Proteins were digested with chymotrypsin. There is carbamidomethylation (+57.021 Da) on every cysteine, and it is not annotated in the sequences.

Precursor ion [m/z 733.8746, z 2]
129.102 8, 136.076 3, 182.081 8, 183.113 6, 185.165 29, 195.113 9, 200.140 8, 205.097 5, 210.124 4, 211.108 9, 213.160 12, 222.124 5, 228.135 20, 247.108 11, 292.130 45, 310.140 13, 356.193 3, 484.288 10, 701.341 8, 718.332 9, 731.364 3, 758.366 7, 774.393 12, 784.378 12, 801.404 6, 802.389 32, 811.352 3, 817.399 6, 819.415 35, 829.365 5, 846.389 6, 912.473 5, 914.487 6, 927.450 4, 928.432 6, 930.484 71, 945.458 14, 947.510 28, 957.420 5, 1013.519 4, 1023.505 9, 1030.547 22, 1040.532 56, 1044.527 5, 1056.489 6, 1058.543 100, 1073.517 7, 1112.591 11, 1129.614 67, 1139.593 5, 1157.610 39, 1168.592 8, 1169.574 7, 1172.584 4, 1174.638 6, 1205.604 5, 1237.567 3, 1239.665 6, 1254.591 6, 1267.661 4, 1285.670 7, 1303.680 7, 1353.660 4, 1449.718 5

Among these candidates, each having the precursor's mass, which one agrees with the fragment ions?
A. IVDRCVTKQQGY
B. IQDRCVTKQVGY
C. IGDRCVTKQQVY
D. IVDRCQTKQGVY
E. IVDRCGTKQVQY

The answer is E.

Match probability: 0.99
Labelled peaks:
136.076 Y immonium
182.081 y_1
185.165 a_2
200.140 internal QV-CO
213.160 b_2
228.135 internal QV
292.130 y_2-H2O
310.140 y_2
356.193 internal QVQ
484.288 b_4
701.341 b_6
774.393 a_7
784.378 b_7-H2O
802.389 b_7
912.473 b_8-H2O
930.484 b_8
1030.547 a_9
1040.532 b_9-H2O
1058.543 b_9
1129.614 a_10
1139.593 b_10-H2O
1157.610 b_10
1237.567 y_10-NH3
1254.591 y_10
1267.661 b_11-H2O
1285.670 b_11
1353.660 y_11